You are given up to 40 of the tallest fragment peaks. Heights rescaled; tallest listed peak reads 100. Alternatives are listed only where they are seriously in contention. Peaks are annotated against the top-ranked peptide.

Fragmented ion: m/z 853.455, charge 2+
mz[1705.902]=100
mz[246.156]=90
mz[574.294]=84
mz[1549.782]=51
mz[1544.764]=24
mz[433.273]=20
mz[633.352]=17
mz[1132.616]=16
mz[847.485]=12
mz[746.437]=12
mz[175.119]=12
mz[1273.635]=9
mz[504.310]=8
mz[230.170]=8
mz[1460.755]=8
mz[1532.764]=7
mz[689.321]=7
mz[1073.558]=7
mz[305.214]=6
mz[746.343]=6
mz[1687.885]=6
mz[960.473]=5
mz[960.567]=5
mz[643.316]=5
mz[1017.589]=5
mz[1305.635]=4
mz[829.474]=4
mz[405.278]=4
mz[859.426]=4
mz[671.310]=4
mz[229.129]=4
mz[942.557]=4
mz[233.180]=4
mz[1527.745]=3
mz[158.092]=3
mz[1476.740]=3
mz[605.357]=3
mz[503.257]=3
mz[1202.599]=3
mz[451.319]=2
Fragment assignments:
prec	1705.902
y2	246.156
y6	574.294
b1	433.273
b3	633.352
b8	1132.616
b5	847.485
b4	746.437
y1	175.119
y13	1273.635
b2	504.310
b12	1460.755
y7	689.321
y11	1073.558
whole tag	305.214
y8	746.343
y10	960.473
b6	960.567
b7	1017.589
b5-H2O	829.474
a1	405.278
y9	859.426
y7-H2O	671.310
y2-NH3	229.129
b6-H2O	942.557
y1-NH3	158.092
a3	605.357
y5	503.257
y12	1202.599
First choice: (tmtpro)-QAELTLGN(deam)AAADAR - 0.99
Elemental formula: C65[13C]7H121N19[15N]2O26
Theoretical neutral mass: 1704.8967 Da
Explained intensity: 80%
From protein: Laminin subunit gamma-1 (LAMC1, A0A9F2N4C2)
Protein positions: 1393-1406
Species: Python bivittatus
Precursor neutral mass: 1704.895 Da

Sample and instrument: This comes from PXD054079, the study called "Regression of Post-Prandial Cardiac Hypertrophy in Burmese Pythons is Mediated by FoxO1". Sample origin: Python bivittatus. The proteins had been digested by trypsin. Instrument used: Q Exactive HF-X. These are deconvoluted peaks, so an ion of higher charge, the precursor included, can appear at its 1+ m/z.